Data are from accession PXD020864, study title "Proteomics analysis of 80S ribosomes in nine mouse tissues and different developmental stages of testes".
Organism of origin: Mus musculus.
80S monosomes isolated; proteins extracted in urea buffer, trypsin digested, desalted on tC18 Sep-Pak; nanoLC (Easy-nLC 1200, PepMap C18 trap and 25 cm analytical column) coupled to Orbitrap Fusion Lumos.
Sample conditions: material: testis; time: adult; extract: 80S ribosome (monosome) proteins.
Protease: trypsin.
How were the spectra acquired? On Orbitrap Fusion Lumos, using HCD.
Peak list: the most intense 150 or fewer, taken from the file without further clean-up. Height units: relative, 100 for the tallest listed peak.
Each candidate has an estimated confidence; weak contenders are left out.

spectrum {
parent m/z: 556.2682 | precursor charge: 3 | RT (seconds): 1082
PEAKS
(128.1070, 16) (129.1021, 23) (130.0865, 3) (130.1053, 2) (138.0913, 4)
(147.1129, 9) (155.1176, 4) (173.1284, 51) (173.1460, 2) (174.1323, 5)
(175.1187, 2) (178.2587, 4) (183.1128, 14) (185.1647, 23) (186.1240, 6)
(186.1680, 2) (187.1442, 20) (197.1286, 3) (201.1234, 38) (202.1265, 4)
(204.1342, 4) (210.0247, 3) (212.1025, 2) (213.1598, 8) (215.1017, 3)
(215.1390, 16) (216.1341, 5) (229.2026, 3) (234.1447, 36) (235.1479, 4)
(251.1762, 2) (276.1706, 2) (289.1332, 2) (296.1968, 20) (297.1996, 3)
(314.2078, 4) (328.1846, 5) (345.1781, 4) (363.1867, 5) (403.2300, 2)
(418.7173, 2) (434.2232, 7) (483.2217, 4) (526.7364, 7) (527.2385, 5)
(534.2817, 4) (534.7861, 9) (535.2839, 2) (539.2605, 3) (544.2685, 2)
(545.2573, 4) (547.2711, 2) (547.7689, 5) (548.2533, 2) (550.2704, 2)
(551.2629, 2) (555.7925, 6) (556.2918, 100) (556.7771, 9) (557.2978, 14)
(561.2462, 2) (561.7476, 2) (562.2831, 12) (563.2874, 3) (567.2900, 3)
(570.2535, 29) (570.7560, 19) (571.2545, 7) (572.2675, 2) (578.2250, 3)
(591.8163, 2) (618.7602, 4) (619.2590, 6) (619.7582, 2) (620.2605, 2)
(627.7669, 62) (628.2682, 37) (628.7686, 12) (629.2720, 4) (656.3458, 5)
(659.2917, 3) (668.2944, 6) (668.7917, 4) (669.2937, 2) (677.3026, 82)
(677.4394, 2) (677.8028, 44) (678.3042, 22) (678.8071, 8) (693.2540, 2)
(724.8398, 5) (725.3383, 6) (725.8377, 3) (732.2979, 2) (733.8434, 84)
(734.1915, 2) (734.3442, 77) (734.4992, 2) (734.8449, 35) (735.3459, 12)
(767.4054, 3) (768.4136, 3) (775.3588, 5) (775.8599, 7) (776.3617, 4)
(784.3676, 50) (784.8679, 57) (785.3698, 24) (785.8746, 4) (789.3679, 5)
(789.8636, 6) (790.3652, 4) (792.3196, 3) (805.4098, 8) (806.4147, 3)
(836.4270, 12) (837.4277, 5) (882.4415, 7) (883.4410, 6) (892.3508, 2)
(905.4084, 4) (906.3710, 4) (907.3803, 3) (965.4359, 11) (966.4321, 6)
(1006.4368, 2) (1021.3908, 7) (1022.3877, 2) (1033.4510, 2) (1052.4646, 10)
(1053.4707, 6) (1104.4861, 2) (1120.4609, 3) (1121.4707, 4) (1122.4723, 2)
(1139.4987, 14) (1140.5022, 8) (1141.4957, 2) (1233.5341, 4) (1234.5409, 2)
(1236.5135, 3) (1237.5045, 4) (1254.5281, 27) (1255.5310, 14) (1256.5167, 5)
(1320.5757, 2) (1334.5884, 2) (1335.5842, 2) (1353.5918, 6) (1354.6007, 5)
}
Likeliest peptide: VTLVDSSC[Carbamidomethyl]KDQAESK (firm)
Modifications: carbamidomethylation on C8 | Monoisotopic mass: 1665.7880 Da | Backbone bonds with an ion: 13 of 14 | From protein: Melanoma-associated antigen B4 (Mageb4, A2A9R3) | Taxon: Mus musculus | Neutral mass: 1665.783 Da
Peak annotations: 147.1129 y1 | 234.1447 y2 | 363.1867 y3 | 434.2232 y4 | 562.2831 y5 | 805.4098 y7 | 965.4359 y8 | 483.2217 y8^2 | 1052.4646 y9 | 526.7364 y9^2 | 1139.4987 y10 | 570.2535 y10^2 | 1254.5281 y11 | 627.7669 y11^2 | 1353.5918 y12 | 733.8434 y13^2 | 784.3676 y14^2 | 201.1234 b2 | 314.2078 b3 | 129.1021 y1-18 | 130.0865 y1-17 | 216.1341 y2-18 | 345.1781 y3-18 | 544.2685 y5-18 | 545.2573 y5-17 | 561.2462 y10-18^2 | 1236.5135 y11-18 | 1237.5045 y11-17 | 618.7602 y11-18^2 | 619.2590 y11-17^2 | 668.2944 y12-18^2 | 724.8398 y13-18^2 | 775.3588 y14-18^2 | 775.8599 y14-17^2 | 183.1128 b2-18 | 296.1968 b3-18 | 173.1284 a2 | 550.2704 p-18^3 | 185.1647 internal-LV-28 | 187.1442 internal-TL-28 | 197.1286 internal-TL-18 | 213.1598 internal-LV | 215.1017 internal-VD | 215.1390 internal-TL | 289.1332 internal-C[Carbamidomethyl]K | 328.1846 internal-LVD | 130.1053 y1-18+i | 174.1323 a2+i | 186.1680 internal-LV-28+i | 202.1265 b2+i | 235.1479 y2+i | 297.1996 b3-18+i | 527.2385 y9^2+i | 561.7476 y10-18^2+i | 563.2874 y5+i | 570.7560 y10^2+i | 571.2545 y10^2+2i | 619.7582 y11-17^2+i | 620.2605 y11-17^2+2i | 628.2682 y11^2+i | 628.7686 y11^2+2i | 629.2720 y11^2+3i | 668.7917 y12-18^2+i | 669.2937 y12-18^2+2i | 725.3383 y13-18^2+i | 725.8377 y13-18^2+2i | 734.3442 y13^2+i | 734.8449 y13^2+2i | 735.3459 y13^2+3i | 776.3617 y14-17^2+i | 784.8679 y14^2+i | 785.3698 y14^2+2i | 785.8746 y14^2+3i | 806.4147 y7+i | 966.4321 y8+i | 1053.4707 y9+i | 1140.5022 y10+i | 1141.4957 y10+2i | 1255.5310 y11+i | 1354.6007 y12+i